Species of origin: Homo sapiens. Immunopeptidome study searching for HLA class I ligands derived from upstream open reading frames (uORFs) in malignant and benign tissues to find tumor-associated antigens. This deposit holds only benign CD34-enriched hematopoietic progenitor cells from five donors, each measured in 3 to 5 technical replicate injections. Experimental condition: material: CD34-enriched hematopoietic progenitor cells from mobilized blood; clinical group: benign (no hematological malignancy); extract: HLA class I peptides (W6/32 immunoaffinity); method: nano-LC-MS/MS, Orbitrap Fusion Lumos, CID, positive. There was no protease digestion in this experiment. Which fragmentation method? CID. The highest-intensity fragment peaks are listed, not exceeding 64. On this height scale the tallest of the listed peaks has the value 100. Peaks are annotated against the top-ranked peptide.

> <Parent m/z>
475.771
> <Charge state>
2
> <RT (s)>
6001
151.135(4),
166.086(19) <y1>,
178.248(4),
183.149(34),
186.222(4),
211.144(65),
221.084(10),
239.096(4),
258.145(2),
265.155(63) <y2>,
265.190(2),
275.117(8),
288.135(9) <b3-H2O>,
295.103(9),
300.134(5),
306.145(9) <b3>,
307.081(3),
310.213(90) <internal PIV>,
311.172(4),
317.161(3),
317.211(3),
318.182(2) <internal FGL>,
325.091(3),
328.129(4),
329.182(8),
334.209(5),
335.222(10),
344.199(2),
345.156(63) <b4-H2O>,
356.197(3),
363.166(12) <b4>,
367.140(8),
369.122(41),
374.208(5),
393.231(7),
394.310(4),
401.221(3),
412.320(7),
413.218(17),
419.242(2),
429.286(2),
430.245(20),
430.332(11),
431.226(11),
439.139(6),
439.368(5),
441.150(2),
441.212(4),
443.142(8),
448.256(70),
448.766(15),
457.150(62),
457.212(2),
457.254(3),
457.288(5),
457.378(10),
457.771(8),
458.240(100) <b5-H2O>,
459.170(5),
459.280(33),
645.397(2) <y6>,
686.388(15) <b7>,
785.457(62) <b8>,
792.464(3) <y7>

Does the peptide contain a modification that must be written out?
No modification to report.

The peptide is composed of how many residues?
It has 9 residues.

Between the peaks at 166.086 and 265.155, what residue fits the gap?
Here the gap is 99.069, a match for valine (V) with its residue mass of 99.068.

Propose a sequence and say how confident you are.
1) SAFGLPIVF (confidence 99%)

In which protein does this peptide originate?
Leptin receptor overlapping transcript-like 1 (LEPROTL1, O95214), residues 80 to 88.

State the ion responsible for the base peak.
The peak at m/z 458.240 is the ion b5-H2O, which here means the first 5 residues (SAFGL), charge 1+ after loss of water.